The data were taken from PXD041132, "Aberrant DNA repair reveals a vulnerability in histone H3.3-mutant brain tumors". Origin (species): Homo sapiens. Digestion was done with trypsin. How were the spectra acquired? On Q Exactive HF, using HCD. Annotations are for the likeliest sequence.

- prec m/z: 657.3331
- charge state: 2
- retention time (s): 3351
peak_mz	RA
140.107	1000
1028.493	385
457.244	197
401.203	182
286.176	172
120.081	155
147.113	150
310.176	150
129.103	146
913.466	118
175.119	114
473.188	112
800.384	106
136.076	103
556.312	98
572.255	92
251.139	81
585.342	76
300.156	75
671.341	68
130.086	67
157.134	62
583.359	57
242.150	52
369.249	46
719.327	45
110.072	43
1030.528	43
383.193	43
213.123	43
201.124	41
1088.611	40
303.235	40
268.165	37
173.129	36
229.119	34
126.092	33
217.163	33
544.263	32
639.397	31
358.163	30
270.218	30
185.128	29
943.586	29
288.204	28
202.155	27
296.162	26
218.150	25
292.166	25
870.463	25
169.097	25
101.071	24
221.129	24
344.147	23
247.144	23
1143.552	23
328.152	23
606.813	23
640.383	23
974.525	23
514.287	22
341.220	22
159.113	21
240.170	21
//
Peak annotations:
| m/z | ion |
|---|---|
| 147.113 | y1 +K |
| 310.176 | y2 +Y |
| 457.244 | y3 +F |
| 556.312 | y4 +V |
| 671.341 | y5 +D |
| 800.384 | y6 +E |
| 913.466 | y7 +I |
| 1028.493 | y8 +D |
| 606.813 | y9++ +K[Propionyl] |
| 286.176 | b2 +TK[Propionyl] |
| 401.203 | b3 +D |
| 514.287 | b4 +I |
| 129.103 | y1-H2O |
| 130.086 | y1-NH3 |
| 292.166 | y2-H2O |
| 268.165 | b2-H2O |
| 383.193 | b3-H2O |
| 201.124 | DI-CO internal |
| 229.119 | DI internal |
| 247.144 | VF internal |
| 300.156 | K[Propionyl]D internal |
| 344.147 | EDV internal |
| 358.163 | DIE internal |
| 473.188 | DIED internal |
| 120.081 | imm(F) |
| 136.076 | imm(Y) |
Matches:
  TK[Propionyl]DIEDVFYK (highly likely)
Modified residues: propionylation on K2 | Calculated mass: 1312.6551 Da | Precursor error: -2.6 ppm | Intensity explained: 51% | Species: Homo sapiens | Neutral mass: 1312.652 Da | Order taken from the database: none